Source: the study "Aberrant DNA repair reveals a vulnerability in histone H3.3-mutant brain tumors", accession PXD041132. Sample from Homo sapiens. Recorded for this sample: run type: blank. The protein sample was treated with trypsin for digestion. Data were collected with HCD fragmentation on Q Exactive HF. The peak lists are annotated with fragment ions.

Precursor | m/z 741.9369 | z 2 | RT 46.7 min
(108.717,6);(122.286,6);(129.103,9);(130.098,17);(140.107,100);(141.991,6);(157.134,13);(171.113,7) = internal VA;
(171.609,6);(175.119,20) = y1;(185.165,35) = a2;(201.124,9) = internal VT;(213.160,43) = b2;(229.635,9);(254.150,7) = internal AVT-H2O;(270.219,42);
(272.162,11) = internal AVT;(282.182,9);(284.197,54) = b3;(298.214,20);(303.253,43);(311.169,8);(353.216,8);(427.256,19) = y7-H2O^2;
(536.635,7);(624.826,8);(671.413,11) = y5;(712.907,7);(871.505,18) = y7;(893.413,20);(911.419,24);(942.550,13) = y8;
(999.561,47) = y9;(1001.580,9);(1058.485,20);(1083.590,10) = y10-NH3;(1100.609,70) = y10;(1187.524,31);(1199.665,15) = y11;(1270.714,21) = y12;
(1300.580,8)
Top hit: IVAVTGAEAQK[Propionyl]ALR (probable)
PTMs: propionylation on K11; Elemental formula: C65H115N19O20; Monoisotopic mass: 1481.8566 Da; Mass error: +1.8 ppm; Explained intensity: 48%; Cleavages seen: 8 of 13; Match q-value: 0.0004; Protein: Alanine--tRNA ligase, cytoplasmic (AARS1, P49588); Protein's organism: Homo sapiens; Precursor neutral mass: 1481.859 Da